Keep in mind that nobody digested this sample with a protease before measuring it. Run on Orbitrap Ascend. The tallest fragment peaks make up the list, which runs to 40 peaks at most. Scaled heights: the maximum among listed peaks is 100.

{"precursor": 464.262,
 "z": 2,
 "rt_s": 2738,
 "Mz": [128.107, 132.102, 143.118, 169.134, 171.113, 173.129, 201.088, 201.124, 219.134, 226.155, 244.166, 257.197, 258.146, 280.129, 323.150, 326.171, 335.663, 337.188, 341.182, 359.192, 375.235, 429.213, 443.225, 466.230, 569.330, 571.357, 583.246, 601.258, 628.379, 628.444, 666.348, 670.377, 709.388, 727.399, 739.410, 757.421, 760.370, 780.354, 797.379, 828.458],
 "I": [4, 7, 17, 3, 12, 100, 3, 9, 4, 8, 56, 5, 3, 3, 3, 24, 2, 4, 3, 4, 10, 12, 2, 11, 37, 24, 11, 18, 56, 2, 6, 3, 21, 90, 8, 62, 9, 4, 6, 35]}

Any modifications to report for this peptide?
No, nothing to report.

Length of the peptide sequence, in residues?
9 amino acid residues.

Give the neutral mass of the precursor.
M = (m/z − 1.00728) × 2 = 926.509 Da.

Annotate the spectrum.
internal IG-28 = 143.12; internal IG = 171.11; a2 = 173.13; b2 = 201.12; y2-18 = 226.16; y2 = 244.17; b3 = 258.15; internal PLD = 326.17; b4-18 = 341.18; b4 = 359.19; b6 = 569.33; b7-18 = 666.35; y6 = 670.38; y7-18 = 709.39; y7 = 727.40

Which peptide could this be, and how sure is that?
SIGTPLDPK
Confidence: near certain
Alternatives: none close

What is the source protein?
WD repeat-containing protein 35 (WDR35, Q9P2L0), residues 417 to 425.

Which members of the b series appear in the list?
b2, b3, b4 and b6.

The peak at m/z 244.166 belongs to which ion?
That's y2 at m/z 244.166, in other words the last 2 residues (PK), charge 1+.